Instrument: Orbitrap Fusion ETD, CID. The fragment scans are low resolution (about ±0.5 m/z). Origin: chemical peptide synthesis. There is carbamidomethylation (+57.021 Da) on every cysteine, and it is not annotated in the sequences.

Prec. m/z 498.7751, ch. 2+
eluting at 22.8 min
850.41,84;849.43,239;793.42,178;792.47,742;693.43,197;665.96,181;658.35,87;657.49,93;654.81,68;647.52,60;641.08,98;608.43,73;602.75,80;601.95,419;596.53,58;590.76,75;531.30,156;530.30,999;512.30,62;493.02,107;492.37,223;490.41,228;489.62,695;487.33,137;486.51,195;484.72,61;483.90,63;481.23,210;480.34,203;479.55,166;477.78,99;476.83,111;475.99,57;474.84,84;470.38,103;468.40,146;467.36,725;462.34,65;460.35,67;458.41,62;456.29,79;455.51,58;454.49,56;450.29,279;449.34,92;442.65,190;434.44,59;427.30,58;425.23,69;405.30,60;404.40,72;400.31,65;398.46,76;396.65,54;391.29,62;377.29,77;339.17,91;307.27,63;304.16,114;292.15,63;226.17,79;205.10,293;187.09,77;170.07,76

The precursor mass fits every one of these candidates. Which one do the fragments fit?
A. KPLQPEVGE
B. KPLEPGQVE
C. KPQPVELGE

Answer: A
The number of matched b and y ions is 12 for A, 6 for B and 6 for C.

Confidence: 99%
Annotation: 205.10: y2 | 304.16: y3 | 530.30: y5 | 658.35: y6 | 226.17: b2 | 339.17: b3 | 467.36: b4 | 693.43: b6 | 792.47: b7 | 849.43: b8 | 187.09: y2-H2O | 512.30: y5-H2O | 449.34: b4-H2O | 450.29: b4-NH3 | 489.62: parent-H2O++ | 468.40: b4 isotope | 531.30: y5 isotope | 793.42: b7 isotope